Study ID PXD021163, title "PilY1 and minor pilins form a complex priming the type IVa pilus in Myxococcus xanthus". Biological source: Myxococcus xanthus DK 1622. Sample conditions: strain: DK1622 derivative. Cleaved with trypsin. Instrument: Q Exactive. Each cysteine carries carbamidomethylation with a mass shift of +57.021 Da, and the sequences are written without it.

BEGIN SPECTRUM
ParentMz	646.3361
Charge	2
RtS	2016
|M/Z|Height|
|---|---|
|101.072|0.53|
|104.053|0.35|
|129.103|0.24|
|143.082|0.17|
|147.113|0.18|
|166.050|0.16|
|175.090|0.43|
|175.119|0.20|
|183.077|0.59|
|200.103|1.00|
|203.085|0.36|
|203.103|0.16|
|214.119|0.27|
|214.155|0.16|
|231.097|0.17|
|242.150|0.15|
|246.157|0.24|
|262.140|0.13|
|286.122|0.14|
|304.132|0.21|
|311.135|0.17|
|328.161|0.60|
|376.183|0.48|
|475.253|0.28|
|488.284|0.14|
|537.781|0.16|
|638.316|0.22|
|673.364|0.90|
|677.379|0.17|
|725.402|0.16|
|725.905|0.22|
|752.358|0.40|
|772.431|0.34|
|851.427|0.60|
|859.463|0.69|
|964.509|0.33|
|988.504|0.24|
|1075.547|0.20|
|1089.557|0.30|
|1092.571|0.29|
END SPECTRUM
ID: AQQIVNYVNDK
Conf.: secure
PTMs: none
Molecular formula: C56H90N16O19
Calculated mass: 1290.6568 Da
Precursor error: +0.6 ppm
Matched intensity: 55%
Bonds covered: 9 of 10
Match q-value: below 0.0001
From protein: Protein translocase subunit SecD (secD, Q1D3B6)
Measured neutral mass: 1290.658 Da
Order not shown by the fragments: A1-Q2
Fragment annotation: 147.113 -> y1, 262.140 -> y2, 376.183 -> y3, 475.253 -> y4, 638.316 -> y5, 752.358 -> y6, 851.427 -> y7, 964.509 -> y8, 1092.571 -> y9, 200.103 -> b2, 328.161 -> b3, 129.103 -> y1-H2O, 1075.547 -> y9-NH3, 537.781 -> y9-H2O²⁺, 183.077 -> b2-NH3, 311.135 -> b3-NH3, 214.119 -> int. VN, 214.155 -> int. QI-CO, 242.150 -> int. QI, 101.072 -> immonium Q
Likely also present: MATESVGQLEAR [z=2] - 175.119 -> y1, 203.085 -> b2, 246.157 -> y2, 304.132 -> b3, 488.284 -> y4, 673.364 -> y6, 772.431 -> y7, 859.463 -> y8, 988.504 -> y9, 1089.557 -> y10